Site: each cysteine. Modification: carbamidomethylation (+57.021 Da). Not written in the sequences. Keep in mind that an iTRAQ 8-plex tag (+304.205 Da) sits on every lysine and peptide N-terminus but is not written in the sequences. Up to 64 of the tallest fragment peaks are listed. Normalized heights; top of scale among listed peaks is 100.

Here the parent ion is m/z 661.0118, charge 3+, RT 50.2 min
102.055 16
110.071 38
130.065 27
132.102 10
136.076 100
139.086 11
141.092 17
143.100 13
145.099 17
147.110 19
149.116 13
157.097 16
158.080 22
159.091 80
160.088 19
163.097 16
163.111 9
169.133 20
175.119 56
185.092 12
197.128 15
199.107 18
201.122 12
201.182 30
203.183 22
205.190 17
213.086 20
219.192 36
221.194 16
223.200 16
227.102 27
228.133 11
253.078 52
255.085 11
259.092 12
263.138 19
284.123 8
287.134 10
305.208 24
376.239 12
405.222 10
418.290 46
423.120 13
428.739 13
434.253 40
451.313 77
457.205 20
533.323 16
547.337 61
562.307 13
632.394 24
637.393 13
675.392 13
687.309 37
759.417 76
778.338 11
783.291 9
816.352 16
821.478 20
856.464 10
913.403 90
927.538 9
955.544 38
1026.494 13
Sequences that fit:
1. ELPDPVIPESFYDR - 99%
Modified residues: only the fixed ones; Chemical formula: C84[13C]7H137N20[15N]O28; Calculated monoisotopic mass: 1980.0147 Da; Precursor error: -0.6 ppm; Explained intensity: 36%; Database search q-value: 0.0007
Matched peaks: {"175.12": "y1", "687.31": "y5", "816.35": "y6", "913.40": "y7", "457.21": "y7^2+", "1026.49": "y8", "434.25": "b1", "547.34": "b2", "759.42": "b4", "856.46": "b5", "955.54": "b6", "927.54": "a6", "102.06": "Imm-E", "136.08": "Imm-Y"}

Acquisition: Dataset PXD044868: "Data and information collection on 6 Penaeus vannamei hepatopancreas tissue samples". Sampled organism(s): Penaeus vannamei. Recorded for this sample: material: hepatopancreas; treatment: white spot syndrome virus infection; time: 12 h post infection. Digestion of the proteins employed trypsin. Run on Q Exactive HF.